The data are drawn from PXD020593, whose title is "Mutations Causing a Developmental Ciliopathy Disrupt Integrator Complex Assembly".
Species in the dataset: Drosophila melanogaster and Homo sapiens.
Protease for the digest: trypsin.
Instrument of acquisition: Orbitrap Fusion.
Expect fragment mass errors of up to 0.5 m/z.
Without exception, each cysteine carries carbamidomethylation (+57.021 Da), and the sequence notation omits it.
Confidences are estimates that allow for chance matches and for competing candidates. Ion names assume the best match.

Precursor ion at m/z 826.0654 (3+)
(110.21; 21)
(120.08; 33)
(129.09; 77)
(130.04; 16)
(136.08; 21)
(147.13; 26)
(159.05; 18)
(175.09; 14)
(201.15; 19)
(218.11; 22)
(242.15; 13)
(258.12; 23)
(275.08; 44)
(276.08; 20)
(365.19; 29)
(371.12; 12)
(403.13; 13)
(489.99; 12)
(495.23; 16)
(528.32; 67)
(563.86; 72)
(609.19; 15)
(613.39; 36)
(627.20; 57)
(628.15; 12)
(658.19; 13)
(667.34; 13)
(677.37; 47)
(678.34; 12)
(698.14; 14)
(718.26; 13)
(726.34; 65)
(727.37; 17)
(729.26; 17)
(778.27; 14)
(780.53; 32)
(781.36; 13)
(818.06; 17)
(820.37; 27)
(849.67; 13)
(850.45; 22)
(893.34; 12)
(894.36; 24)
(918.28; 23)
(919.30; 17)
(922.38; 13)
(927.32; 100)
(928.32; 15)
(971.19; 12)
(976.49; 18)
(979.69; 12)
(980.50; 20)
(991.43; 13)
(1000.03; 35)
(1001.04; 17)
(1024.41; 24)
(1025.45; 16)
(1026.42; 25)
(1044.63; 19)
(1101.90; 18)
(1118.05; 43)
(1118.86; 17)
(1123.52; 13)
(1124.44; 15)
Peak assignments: [(120.08, "immonium F"), (129.09, "y1-H2O"), (147.13, "y1"), (159.05, "immonium W"), (218.11, "y2"), (275.08, "b2"), (365.19, "y3"), (371.12, "b3-H2O"), (403.13, "b7++"), (528.32, "b9++"), (563.86, "b10++"), (613.39, "b11++"), (677.37, "b12++"), (718.26, "b6"), (778.27, "y6"), (820.37, "prec-H2O+++"), (893.34, "y7"), (918.28, "b8"), (919.30, "b8 M+1"), (1000.03, "b17++"), (1024.41, "y8"), (1025.45, "y8 M+1"), (1044.63, "y18++"), (1123.52, "y9")]
Sequences that fit:
* HHNEAESLHAVQVMDWNIFAK	99%
Formula: C110H162N32O32S | Calculated mass: 2475.1754 Da | Precursor error: -0.4 ppm | Intensity explained: 45% | Bonds covered: 16 of 20 | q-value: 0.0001 | Measured neutral mass: 2475.174 Da | Order not shown by the fragments: E4-E6, W16-N17